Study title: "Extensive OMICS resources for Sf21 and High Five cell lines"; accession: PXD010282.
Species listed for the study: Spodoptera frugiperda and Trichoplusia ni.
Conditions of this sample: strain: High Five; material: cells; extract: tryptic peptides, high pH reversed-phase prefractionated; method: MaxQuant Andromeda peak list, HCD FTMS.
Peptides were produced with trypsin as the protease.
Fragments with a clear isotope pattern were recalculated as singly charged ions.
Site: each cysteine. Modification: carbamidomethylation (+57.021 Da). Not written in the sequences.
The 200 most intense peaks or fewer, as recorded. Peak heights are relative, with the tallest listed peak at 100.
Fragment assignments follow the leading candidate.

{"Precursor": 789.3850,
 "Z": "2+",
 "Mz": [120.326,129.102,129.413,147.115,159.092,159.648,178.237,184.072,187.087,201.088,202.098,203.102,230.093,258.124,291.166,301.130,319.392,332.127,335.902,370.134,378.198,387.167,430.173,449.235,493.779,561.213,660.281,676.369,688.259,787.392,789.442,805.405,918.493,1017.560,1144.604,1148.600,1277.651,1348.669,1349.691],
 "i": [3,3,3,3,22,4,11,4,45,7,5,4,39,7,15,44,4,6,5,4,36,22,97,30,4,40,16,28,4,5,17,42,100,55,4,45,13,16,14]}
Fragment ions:
mz,ion
129.102,y1-H2O+
147.115,y1+
159.092,immonium W
201.088,internal-AE
202.098,a1+
230.093,b1+
291.166,y3+
301.130,b2+
332.127,internal-AEM
378.198,y4+
430.173,b3+
449.235,y5+
561.213,b4+
660.281,b5+
676.369,y7+
787.392,y8-H2O+
805.405,y8+
918.493,y9+
1017.560,y10+
1148.600,y11+
1277.651,y12+
1348.669,y13+
Match: [Carbamyl]-WAEMVIENIASSGK (highly likely)
Molecular formula: C68H108N18O23S; Calculated mass: 1576.7555 Da; Mass error: -0.1 ppm; Intensity explained: 81%; Bonds covered: 11 of 13; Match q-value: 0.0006; Observed mass: 1576.755 Da; Order taken from the database: N8-I9, S12-G13